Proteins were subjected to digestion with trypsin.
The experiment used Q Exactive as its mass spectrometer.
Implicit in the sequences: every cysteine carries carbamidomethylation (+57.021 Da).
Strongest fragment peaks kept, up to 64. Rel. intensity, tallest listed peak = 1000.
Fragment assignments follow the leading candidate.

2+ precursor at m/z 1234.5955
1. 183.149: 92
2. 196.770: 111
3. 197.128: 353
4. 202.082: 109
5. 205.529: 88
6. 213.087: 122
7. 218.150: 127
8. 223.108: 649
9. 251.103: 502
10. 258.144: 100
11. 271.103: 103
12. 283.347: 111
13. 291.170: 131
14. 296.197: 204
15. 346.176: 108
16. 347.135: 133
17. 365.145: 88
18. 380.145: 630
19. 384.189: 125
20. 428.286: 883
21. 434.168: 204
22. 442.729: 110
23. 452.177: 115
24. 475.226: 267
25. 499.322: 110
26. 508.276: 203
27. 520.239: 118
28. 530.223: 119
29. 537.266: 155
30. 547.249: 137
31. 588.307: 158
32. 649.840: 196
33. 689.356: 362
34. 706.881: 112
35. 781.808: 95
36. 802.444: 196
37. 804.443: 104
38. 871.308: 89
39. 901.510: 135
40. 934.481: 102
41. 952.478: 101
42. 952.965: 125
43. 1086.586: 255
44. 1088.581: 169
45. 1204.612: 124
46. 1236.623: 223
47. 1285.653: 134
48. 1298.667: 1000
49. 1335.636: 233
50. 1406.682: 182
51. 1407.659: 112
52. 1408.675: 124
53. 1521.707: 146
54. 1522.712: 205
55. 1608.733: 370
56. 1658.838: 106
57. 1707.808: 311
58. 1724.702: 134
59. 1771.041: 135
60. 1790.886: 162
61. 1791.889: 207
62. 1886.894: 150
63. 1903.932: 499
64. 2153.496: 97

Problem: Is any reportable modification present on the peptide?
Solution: Yes. Modification list: deamidation on N10.

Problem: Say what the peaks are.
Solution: 218.15 [y2], 428.29 [y4], 499.32 [y5], 1088.58 [y10], 1335.64 [y12], 1406.68 [y13], 1521.71 [y14], 1608.73 [y15], 1707.81 [y16], 1903.93 [y18], 952.48 [y18 2+], 251.10 [b2], 365.15 [b3], 452.18 [b4], 1886.89 [y18-NH3], 347.14 [b3-H2O], 434.17 [b4-H2O], 547.25 [b5-H2O], 223.11 [a2], 296.20 [internal PVV], 1522.71 [y14 M+1]

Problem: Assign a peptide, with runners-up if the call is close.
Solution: YSNSLPVVSN[Deamidated]ASCTTNCLAPLAK, near certain, 98%

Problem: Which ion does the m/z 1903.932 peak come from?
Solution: m/z 1903.932, ion y18, the last 18 residues (PVVSNASCTTNCLAPLAK), charge 1+.